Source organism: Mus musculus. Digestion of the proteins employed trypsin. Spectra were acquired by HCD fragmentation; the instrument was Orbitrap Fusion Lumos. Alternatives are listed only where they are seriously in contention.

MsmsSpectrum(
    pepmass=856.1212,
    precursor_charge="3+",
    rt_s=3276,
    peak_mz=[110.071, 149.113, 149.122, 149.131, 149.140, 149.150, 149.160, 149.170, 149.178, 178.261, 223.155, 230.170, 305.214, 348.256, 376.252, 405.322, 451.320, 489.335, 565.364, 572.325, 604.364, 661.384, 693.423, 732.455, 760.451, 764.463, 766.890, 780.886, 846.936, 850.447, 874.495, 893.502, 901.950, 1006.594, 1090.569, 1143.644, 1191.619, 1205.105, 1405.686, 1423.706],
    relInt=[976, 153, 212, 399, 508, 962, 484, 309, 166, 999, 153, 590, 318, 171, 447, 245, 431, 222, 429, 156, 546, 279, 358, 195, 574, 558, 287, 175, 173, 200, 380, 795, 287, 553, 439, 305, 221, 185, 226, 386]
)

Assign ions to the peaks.
451.320 = y1 +K(+304.21) | 565.364 = y2 +N | 693.423 = y3 +Q | 764.463 = y4 +A | 893.502 = y5 +E | 1006.594 = y6 +L | 1143.644 = y7 +H | 572.325 = y7^2+ | 846.936 = y12^2+ | 376.252 = b1 +(+304.21)-A | 489.335 = b2 +I | 604.364 = b3 +D | 661.384 = b4 +G | 760.451 = b5 +V | 874.495 = b6 +N | 1090.569 = b8 +TD | 1191.619 = b9 +T | 1423.706 = b11 +MT | 780.886 = b12^2+ +H | 901.950 = b14^2+ +LE | 1405.686 = b11-18 | 348.256 = a1 | 732.455 = a5 | 850.447 = precursor-17^3+ | 110.071 = imm H | 305.214 = cleaved tag

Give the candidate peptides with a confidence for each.
(+304.21)-AIDGVNTDTMTHLEAQNK(+304.21)
P(correct): 99%

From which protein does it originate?
LIM domain-binding protein 3 (Ldb3, Q9JKS4), residues 51 to 68.

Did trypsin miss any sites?
The peptide contains none.